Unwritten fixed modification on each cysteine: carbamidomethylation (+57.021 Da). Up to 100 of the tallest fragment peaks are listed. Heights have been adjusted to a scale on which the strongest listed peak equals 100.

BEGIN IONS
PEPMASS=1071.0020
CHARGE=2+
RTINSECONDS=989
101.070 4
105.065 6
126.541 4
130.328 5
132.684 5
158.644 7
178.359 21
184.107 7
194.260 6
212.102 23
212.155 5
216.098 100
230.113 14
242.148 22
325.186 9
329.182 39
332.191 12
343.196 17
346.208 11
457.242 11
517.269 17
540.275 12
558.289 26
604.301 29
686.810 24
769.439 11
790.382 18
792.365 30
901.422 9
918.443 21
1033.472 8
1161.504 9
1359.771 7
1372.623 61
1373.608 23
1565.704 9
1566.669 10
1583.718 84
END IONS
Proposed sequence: SQIQTPNPNQDQWSGQNAK
Assignment confidence: near certain, 99%
Mods: none
Formula: C89H137N29O33
Monoisotopic mass: 2139.9934 Da
Matched intensity: 84%
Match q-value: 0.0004
Protein match: Semenogelin-2 (SEMG2, Q02383)
Residues: 506-524
Protein's organism: Homo sapiens
Precursor neutral mass: 2139.989 Da
Residues whose order the peaks leave open: S1-Q2, P6-N7, P8-Q10, G15-Q16, N17-K19
Fragment ions:
  216.098 b2
  1583.718 y14
  1372.623 y12
  329.182 b3
  792.365 y14^2
  604.301 y6
  558.289 b5
  686.810 y12^2
  212.102 PN internal
  242.148 QI internal
  918.443 y8
  790.382 y7
  517.269 y5
  343.196 IQT internal
  230.113 QT internal
  540.275 b5-18
  332.191 y3
  457.242 b4
  1566.669 y14-17
  901.422 y8-17
  325.186 IQT-18 internal
  1565.704 y14-18
  1033.472 y9
  184.107 PN-28 internal
  101.070 immonium Q

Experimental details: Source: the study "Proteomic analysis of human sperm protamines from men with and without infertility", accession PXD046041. The biological source of the sample is Homo sapiens. Sample conditions: material: sperm; extract: acid-extracted protamines, gel bands of protamine 1 and 2. Digestion: trypsin. Measurements were performed with Orbitrap Fusion Lumos as the instrument.